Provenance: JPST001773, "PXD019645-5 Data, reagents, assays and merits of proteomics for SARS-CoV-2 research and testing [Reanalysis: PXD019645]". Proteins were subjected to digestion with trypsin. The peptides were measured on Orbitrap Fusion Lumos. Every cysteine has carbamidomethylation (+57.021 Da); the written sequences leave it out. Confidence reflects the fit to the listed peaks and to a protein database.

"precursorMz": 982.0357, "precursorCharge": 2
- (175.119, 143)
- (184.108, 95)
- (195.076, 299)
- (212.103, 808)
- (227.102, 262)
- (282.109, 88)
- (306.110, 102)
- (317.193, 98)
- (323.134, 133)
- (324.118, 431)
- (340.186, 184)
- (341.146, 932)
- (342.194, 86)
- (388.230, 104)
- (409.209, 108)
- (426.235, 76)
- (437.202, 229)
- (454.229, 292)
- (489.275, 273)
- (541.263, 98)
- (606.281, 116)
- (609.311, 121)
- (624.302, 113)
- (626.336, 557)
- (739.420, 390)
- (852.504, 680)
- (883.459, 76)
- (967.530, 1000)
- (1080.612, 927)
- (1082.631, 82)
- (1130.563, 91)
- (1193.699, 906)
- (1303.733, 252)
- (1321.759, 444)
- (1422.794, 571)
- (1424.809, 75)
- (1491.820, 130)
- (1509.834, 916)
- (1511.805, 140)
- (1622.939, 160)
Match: NPELSTQLIDIIHTAAAR (prob. 0.99)
Elemental formula: C85H143N25O28 | Calculated monoisotopic mass: 1962.0534 Da | Share of listed intensity explained: 90% | Cleavages seen: 15 of 17 | Neutral mass: 1962.057 Da | Stretches of unproven order: N1-P2
Peak identities:
- (175.119, 143) y1+
- (184.108, 95) a2+
- (195.076, 299) b2-NH3+
- (212.103, 808) b2+
- (227.102, 262) PE internal
- (282.109, 88) unknown
- (306.110, 102) unknown
- (317.193, 98) y3+
- (323.134, 133) b3-H2O+
- (324.118, 431) b3-NH3+
- (340.186, 184) PEL internal
- (341.146, 932) b3+
- (342.194, 86) unknown
- (388.230, 104) y4+
- (409.209, 108) unknown
- (426.235, 76) a4+
- (437.202, 229) b4-NH3+
- (454.229, 292) b4+
- (489.275, 273) y5+
- (541.263, 98) b5+
- (606.281, 116) unknown
- (609.311, 121) y6-NH3+
- (624.302, 113) b6-H2O+
- (626.336, 557) y6+
- (739.420, 390) y7+
- (852.504, 680) y8+
- (883.459, 76) b8+
- (967.530, 1000) y9+
- (1080.612, 927) y10+
- (1082.631, 82) unknown
- (1130.563, 91) unknown
- (1193.699, 906) y11+
- (1303.733, 252) unknown
- (1321.759, 444) y12+
- (1422.794, 571) y13+
- (1424.809, 75) unknown
- (1491.820, 130) y14-H2O+
- (1509.834, 916) y14+
- (1511.805, 140) unknown
- (1622.939, 160) unknown